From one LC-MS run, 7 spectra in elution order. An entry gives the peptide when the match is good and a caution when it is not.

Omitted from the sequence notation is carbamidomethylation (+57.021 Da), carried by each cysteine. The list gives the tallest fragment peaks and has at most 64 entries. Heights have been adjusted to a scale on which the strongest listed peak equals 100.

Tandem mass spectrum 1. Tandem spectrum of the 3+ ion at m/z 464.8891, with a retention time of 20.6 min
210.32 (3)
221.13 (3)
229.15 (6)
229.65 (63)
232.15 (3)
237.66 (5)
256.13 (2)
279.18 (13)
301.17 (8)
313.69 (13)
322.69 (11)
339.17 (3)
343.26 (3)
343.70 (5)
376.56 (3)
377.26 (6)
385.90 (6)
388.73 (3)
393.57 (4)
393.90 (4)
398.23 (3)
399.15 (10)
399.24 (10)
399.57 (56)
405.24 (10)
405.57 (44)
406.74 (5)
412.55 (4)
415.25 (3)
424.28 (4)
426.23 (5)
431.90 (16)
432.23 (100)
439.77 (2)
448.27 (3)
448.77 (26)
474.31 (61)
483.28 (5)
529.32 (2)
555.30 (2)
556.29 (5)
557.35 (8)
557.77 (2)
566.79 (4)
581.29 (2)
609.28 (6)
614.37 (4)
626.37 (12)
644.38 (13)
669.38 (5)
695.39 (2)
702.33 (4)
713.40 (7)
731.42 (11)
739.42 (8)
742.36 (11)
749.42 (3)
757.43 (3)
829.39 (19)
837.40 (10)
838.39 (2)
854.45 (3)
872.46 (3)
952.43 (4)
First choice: none found

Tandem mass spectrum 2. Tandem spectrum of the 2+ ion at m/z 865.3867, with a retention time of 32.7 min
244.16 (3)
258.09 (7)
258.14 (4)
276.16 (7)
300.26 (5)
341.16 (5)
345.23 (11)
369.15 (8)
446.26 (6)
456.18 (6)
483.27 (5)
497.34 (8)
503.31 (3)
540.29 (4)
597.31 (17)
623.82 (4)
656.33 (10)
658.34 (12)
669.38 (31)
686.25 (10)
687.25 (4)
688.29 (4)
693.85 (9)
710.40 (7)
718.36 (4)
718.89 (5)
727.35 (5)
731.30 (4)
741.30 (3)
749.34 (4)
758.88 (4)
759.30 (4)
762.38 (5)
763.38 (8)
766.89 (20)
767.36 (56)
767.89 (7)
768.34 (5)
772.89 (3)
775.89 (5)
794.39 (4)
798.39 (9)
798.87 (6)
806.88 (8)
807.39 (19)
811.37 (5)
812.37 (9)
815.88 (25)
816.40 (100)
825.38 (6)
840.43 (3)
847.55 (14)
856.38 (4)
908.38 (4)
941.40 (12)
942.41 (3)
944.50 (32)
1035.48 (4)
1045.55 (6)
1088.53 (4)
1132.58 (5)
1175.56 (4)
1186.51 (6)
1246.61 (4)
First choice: SGTAS[+79.9663]GGSTPHLGGPGPGR, 0.60; or S[+79.9663]GTASGGSTPHLGGPGPGR, 0.30; or SGT[+79.9663]ASGGSTPHLGGPGPGR, 0.10
The peaks do not settle the modification site.
Fragment matches (top candidate): 483.27 is y5, 540.29 is y6, 597.31 is y7, 623.82 is y14++, 658.34 is y15-H3PO4++, 688.29 is b9-H3PO4, 693.85 is y16-H3PO4++, 710.40 is y8, 772.89 is y18-H3PO4++, 816.40 is precursor-H3PO4++, 856.38 is precursor-H2O++, 944.50 is y10, 1035.48 is b12-H3PO4, 1045.55 is y11, 1132.58 is y12, 1246.61 is y14

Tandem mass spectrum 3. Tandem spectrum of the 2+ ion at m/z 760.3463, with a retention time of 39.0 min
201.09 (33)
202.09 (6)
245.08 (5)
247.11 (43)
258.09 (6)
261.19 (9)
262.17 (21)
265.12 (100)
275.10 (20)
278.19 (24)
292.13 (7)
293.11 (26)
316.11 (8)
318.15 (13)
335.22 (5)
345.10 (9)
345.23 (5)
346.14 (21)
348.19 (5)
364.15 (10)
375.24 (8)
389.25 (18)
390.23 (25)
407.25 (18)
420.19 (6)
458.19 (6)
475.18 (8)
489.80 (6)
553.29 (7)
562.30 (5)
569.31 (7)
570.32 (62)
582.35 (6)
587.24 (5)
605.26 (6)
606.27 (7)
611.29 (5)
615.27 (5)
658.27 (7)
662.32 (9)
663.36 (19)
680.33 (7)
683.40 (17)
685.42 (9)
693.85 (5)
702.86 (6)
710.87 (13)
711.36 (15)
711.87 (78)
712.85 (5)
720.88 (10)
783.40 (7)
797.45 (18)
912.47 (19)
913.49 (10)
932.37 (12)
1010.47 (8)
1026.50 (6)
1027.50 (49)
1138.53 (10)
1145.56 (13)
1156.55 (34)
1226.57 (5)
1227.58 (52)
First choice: EYAEDDNIYQQK[+4.0251], 0.99
Fragment matches: 201.09 is AE internal, 245.08 is ED internal, 262.17 is y2-NH3, 265.12 is a2, 275.10 is b2-H2O, 292.13 is YQ internal, 293.11 is b2, 316.11 is AED internal, 345.10 is DDN internal, 346.14 is b3-H2O, 364.15 is b3, 389.25 is y3-H2O, 390.23 is y3-NH3, 407.25 is y3, 420.19 is YQQ internal, 458.19 is DDNI internal, 475.18 is b4-H2O, 553.29 is y4-NH3, 570.32 is y4, 683.40 is y5, 797.45 is y6, 912.47 is y7, 932.37 is b8-H2O, 1010.47 is y8-NH3, 1027.50 is y8, 1138.53 is y9-H2O, 1156.55 is y9, 1227.58 is y10

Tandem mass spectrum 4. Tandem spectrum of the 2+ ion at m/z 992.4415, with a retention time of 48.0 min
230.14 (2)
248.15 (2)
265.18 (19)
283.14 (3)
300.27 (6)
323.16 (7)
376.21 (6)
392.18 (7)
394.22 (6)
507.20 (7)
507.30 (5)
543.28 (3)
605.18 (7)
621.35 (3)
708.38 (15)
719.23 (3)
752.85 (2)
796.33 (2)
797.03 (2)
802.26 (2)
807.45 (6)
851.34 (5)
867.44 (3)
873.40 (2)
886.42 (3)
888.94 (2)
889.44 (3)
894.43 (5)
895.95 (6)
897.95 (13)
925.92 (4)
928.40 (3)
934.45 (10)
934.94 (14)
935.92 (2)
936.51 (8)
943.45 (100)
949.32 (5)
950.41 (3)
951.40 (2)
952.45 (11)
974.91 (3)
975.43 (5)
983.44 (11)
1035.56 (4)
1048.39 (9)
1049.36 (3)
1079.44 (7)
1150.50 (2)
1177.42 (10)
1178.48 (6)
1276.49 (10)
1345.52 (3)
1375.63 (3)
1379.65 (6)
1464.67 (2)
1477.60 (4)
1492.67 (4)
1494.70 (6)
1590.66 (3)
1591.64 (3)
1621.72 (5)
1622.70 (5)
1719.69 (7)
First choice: R[+6.0201]CS[+79.9663]DNTEVEVSNLENK[+4.0251], 0.99
Fragment matches: 248.15 is y2-NH3, 265.18 is y2, 323.16 is b2, 376.21 is y3-H2O, 392.18 is b3-H3PO4, 394.22 is y3, 507.20 is b4-H3PO4, 507.30 is y4, 605.18 is b4, 621.35 is y5, 708.38 is y6, 719.23 is b5, 802.26 is b6-H2O, 807.45 is y7, 851.34 is b7-H3PO4, 936.51 is y8, 943.45 is precursor-H3PO4++, 949.32 is b7, 950.41 is b8-H3PO4, 983.44 is precursor-H2O++, 1035.56 is y9, 1048.39 is b8, 1079.44 is b9-H3PO4, 1177.42 is b9, 1276.49 is b10, 1345.52 is b11-H2O, 1477.60 is b12, 1492.67 is b13-H3PO4, 1494.70 is y13, 1590.66 is b13, 1621.72 is b14-H3PO4, 1719.69 is b14

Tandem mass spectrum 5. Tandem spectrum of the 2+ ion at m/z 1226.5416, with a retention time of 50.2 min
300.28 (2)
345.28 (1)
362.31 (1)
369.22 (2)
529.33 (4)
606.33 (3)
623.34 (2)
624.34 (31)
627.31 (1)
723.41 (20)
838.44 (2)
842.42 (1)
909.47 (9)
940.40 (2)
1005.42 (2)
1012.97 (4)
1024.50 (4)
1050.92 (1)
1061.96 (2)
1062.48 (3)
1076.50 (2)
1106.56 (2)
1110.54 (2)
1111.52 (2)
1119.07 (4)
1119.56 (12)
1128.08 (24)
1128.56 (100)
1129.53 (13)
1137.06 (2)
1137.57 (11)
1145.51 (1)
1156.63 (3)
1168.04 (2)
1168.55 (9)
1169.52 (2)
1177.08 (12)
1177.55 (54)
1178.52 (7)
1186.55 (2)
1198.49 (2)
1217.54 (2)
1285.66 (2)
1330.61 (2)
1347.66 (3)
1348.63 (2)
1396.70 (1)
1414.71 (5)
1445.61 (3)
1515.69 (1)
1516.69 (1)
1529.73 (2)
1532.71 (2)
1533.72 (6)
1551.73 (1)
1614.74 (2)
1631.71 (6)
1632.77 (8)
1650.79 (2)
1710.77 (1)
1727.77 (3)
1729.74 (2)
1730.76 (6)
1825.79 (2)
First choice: K[+4.0251]VLS[+79.9663]DS[+79.9663]EDEEK[+4.0251]DADVPGTSTR[+6.0201], 0.99
Fragment matches: 345.28 is b3, 369.22 is y3, 529.33 is b5-H3PO4, 606.33 is y6-H2O, 624.34 is y6, 627.31 is b5, 723.41 is y7, 838.44 is y8, 909.47 is y9, 940.40 is b8-H3PO4, 1005.42 is y18-H3PO4++, 1024.50 is y10, 1061.96 is y19-H3PO4++, 1156.63 is y11, 1177.55 is precursor-H3PO4++, 1198.49 is b10-H3PO4, 1217.54 is precursor-H2O++, 1285.66 is y12, 1330.61 is b11-H3PO4, 1396.70 is y13-H2O, 1414.71 is y13, 1445.61 is b12-H3PO4, 1529.73 is y14, 1631.71 is b14-H3PO4, 1730.76 is b15-H3PO4, 1825.79 is y16

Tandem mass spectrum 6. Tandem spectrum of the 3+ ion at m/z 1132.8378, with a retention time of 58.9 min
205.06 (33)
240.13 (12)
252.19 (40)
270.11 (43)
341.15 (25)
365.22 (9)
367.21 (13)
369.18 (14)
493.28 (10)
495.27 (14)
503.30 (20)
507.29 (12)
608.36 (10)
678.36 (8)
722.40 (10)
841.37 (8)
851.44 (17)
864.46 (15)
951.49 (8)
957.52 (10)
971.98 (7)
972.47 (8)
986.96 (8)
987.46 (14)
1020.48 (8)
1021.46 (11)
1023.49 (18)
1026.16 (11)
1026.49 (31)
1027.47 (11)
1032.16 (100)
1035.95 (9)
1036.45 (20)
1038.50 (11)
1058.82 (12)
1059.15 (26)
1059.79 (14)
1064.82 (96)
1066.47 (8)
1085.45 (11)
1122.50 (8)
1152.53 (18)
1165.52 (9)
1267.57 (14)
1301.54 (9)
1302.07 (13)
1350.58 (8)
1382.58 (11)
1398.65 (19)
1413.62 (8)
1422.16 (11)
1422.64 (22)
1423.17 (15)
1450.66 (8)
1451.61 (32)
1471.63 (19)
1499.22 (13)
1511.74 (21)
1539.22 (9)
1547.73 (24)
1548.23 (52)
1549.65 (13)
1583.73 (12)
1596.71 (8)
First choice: GM[+15.9949]PPGLQGQSVSSGSSEIK[+4.0251]S[+79.9663]DDEGDENLQDTK[+4.0251], 0.70; or GM[+15.9949]PPGLQGQSVS[+79.9663]SGSSEIK[+4.0251]SDDEGDENLQDTK[+4.0251], 0.05; or GM[+15.9949]PPGLQGQS[+79.9663]VSSGSSEIK[+4.0251]SDDEGDENLQDTK[+4.0251], 0.05; or GM[+15.9949]PPGLQGQSVSSGSS[+79.9663]EIK[+4.0251]SDDEGDENLQDTK[+4.0251], 0.05
The peaks do not settle the modification site.
Fragment matches (top candidate): 205.06 is b2, 252.19 is y2, 365.22 is PPGL internal, 367.21 is y3, 493.28 is PPGLQ internal, 495.27 is y4, 608.36 is y5, 722.40 is y6, 851.44 is y7, 1023.49 is y9, 1064.82 is y30+++, 1152.53 is y10, 1267.57 is y11, 1350.58 is y25++, 1382.58 is y12, 1422.16 is y27-H3PO4++, 1451.61 is b28++, 1499.22 is y29-H3PO4++, 1547.73 is y30-H3PO4++, 1548.23 is y30-H3PO4++ M+1, 1583.73 is y14-H3PO4, 1596.71 is y30++

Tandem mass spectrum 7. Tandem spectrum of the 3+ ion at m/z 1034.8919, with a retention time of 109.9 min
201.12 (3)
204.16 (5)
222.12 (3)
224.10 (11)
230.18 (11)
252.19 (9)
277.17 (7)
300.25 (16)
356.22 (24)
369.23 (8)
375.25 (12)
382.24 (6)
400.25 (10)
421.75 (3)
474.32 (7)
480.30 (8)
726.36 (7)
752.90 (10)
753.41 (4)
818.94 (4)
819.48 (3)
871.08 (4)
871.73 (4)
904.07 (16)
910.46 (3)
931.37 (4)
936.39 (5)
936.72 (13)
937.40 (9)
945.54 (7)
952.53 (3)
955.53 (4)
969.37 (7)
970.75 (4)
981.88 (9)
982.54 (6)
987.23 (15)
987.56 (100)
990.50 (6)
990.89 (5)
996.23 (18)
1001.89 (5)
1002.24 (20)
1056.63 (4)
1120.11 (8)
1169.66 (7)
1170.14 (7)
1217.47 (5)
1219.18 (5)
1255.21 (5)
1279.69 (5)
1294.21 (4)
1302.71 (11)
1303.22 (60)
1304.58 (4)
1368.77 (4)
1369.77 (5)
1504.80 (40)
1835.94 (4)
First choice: TS[+79.9663]PK[+4.0251]PAVVETVTTAK[+4.0251]PQQIQALMDEVTK[+4.0251], 0.50; or T[+79.9663]SPK[+4.0251]PAVVETVTTAK[+4.0251]PQQIQALMDEVTK[+4.0251], 0.40
The peaks do not settle the modification site.
Fragment matches (top candidate): 252.19 is y2, 400.25 is b4-H3PO4, 480.30 is y4, 726.36 is y6, 752.90 is y13++, 945.54 is y26+++, 955.53 is y17++, 1002.24 is precursor-H3PO4+++, 1120.11 is y20++, 1219.18 is y22++, 1279.69 is y11, 1294.21 is y24-H2O++, 1303.22 is y24++, 1368.77 is b14-H3PO4, 1369.77 is b14-H3PO4 M+1, 1504.80 is y13

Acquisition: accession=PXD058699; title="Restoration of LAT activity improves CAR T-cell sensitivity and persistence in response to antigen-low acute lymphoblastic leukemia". Taxonomy: Homo sapiens. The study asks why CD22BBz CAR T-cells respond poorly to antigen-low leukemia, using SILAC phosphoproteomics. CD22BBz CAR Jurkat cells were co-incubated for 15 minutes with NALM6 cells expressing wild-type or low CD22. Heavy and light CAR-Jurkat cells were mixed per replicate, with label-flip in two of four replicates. Proteolysis: trypsin. Measured on Q Exactive HF-X (HCD).